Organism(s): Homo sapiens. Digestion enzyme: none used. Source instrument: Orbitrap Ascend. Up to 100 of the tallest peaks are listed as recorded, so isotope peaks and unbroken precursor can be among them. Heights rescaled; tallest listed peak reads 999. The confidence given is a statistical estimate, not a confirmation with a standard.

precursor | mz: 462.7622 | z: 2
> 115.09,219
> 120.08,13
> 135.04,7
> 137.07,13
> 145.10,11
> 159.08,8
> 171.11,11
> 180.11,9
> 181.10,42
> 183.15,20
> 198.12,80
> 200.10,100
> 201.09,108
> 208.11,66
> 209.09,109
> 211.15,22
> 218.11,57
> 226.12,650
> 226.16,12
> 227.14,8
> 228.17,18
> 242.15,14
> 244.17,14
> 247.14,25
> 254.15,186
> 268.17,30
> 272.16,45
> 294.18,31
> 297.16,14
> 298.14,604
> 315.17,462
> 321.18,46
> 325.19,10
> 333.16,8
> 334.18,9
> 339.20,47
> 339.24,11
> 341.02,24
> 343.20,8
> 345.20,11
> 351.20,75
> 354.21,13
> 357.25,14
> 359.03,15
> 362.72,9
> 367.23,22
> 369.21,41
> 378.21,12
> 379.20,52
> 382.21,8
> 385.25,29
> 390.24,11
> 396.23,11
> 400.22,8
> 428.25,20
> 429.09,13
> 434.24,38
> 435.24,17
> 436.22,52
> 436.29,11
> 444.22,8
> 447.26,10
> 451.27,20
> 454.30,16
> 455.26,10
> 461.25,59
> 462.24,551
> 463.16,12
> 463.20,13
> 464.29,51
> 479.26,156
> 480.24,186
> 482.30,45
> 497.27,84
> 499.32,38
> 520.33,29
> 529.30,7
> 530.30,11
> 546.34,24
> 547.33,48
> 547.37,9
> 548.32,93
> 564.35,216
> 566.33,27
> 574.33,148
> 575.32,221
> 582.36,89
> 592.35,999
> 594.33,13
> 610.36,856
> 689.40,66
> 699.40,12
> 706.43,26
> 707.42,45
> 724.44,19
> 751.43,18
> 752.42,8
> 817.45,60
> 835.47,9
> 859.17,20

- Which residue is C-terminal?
  Alanine (A).

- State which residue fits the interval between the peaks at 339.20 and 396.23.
  The two peaks differ by 57.03; this matches glycine (G), residue mass 57.02.

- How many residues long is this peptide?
  Number of residues: 9.

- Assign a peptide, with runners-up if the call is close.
  QPLGTLPQA, near certain, 99%

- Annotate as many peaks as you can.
  159.08 -> int. GT; 171.11 -> int. LG; 183.15 -> int. PL-CO; 198.12 -> a2; 200.10 -> y2-H2O; 201.09 -> y2-NH3; 208.11 -> b2-H2O; 209.09 -> b2-NH3; 211.15 -> int. PL; 218.11 -> y2; 226.12 -> b2; 254.15 -> int. LGT-H2O; 268.17 -> int. PLG; 272.16 -> int. LGT; 297.16 -> y3-H2O; 298.14 -> y3-NH3; 315.17 -> y3; 339.20 -> b3; 369.21 -> int. PLGT; 378.21 -> b4-H2O; 379.20 -> b4-NH3; 385.25 -> int. LGTL; 396.23 -> b4; 428.25 -> y4; 479.26 -> b5-H2O; 480.24 -> b5-NH3; 482.30 -> int. PLGTL; 497.27 -> b5; 529.30 -> y5; 582.36 -> a6; 592.35 -> b6-H2O; 610.36 -> b6; 689.40 -> b7-H2O; 699.40 -> y7; 707.42 -> b7; 817.45 -> b8-H2O; 835.47 -> b8

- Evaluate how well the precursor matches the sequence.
  The theoretical value, m/z 462.7611, yields a relative error of +2.4 ppm.

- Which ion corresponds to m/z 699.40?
  The ion observed at m/z 699.40 is y7. It represents the last 7 residues (LGTLPQA), charge 1+.

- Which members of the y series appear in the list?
  y2, y3, y4, y5 and y7.

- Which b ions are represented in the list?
  b2, b3, b4, b5, b6, b7 and b8.